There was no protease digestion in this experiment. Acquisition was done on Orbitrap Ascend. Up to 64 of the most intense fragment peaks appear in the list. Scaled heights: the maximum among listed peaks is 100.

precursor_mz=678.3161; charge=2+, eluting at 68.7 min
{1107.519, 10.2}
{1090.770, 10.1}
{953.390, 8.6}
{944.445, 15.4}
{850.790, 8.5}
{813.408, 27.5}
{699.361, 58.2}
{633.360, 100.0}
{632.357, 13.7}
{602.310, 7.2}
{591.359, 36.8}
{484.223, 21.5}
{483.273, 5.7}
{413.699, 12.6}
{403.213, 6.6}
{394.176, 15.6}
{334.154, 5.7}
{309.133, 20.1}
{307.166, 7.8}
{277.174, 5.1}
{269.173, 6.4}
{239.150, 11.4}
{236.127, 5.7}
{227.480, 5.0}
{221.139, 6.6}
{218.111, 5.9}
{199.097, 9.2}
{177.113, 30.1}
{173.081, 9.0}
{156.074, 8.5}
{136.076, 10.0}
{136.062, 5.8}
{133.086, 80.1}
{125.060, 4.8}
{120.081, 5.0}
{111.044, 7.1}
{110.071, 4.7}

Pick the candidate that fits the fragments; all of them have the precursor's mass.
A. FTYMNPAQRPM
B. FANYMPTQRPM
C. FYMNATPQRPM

A, which is FTYMNPAQRPM.

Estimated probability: 99%
Fragment ions: y3 at 403.213; y5 at 602.310; y6 at 699.361; y7 at 813.408; y8 at 944.445; y9 at 1107.519; b3-18 at 394.176; immonium F at 120.081; immonium Y at 136.076